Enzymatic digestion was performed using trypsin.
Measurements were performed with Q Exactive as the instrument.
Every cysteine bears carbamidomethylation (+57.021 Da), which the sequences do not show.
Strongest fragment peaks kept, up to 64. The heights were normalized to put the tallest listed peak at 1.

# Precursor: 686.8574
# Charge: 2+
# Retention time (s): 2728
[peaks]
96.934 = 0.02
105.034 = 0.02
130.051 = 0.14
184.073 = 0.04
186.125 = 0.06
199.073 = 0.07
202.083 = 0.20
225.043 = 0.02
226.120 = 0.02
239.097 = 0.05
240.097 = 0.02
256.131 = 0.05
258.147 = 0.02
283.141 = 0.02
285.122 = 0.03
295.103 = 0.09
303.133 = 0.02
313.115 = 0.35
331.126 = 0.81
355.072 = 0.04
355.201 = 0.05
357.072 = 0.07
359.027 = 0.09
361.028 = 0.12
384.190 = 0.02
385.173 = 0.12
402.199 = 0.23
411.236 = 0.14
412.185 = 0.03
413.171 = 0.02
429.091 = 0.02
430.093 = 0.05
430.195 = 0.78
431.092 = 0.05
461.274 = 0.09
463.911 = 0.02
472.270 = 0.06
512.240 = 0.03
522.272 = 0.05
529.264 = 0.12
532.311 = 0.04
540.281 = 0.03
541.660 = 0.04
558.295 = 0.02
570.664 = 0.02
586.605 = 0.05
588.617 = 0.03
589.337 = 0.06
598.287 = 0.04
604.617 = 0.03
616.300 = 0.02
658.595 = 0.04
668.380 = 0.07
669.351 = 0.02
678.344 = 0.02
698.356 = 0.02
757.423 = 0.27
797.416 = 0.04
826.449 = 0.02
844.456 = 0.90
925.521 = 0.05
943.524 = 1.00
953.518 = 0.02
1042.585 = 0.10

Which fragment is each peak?
b(1) at 130.051, int SN-H2O at 184.073, int GK at 186.125, b(2)-H2O at 199.073, int SN at 202.083, int APG at 226.120, int SAP at 256.131, y(2)-H2O at 258.147, int PGAG at 283.141, a(3) at 303.133, b(3)-H2O at 313.115, b(3) at 331.126, int VSAP at 355.201, a(4) at 402.199, int PGAGK at 411.236, b(4)-H2O at 412.185, b(4)-NH3 at 413.171, b(4) at 430.195, y(4) at 461.274, y(10)++ at 472.270, b(5)-NH3 at 512.240, b(5) at 529.264, y(5) at 532.311, b(12)-H2O++ at 540.281, y(6) at 589.337, b(6)-H2O at 598.287, b(6) at 616.300, y(7)-H2O at 668.380, parent-NH3++ at 678.344, y(8) at 757.423, y(9)-H2O at 826.449, y(9) at 844.456, y(10)-H2O at 925.521, y(10) at 943.524, y(11) at 1042.585

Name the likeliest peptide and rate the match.
(ac)-SSNVVSAPGAGKEK [almost certain, 99%]